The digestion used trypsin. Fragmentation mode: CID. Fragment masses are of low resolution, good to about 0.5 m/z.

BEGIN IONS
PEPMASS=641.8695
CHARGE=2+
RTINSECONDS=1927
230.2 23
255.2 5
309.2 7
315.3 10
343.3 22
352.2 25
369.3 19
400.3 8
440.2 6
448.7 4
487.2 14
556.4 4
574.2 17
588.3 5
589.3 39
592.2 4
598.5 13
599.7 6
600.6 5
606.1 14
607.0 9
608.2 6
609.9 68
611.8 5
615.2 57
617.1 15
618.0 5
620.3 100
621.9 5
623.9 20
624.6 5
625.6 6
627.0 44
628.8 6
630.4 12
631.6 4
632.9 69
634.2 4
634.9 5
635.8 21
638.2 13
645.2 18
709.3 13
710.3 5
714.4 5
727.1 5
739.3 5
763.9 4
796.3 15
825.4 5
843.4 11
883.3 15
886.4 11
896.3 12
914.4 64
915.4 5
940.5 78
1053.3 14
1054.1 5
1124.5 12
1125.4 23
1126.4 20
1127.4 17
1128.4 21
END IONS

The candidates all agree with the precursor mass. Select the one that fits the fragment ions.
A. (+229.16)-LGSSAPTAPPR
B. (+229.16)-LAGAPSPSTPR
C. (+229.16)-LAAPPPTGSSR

The answer is A. In terms of matched b and y ions, the counts are 14 for A, 2 for B and 2 for C.

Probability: 0.99
Fragment matches: 255.2 is y2-NH3 | 315.3 is a1 | 343.3 is b1 | 352.2 is y3-NH3 | 369.3 is y3 | 400.3 is b2 | 440.2 is y4 | 487.2 is b3 | 556.4 is b4-H2O | 574.2 is b4 | 632.9 is parent-H2O++ | 638.2 is y6 | 645.2 is b5 | 709.3 is y7 | 710.3 is y7 13C | 714.4 is a6 | 796.3 is y8 | 825.4 is b7-H2O | 843.4 is b7 | 883.3 is y9 | 886.4 is a8 | 896.3 is b8-H2O | 914.4 is b8 | 915.4 is b8 13C | 940.5 is y10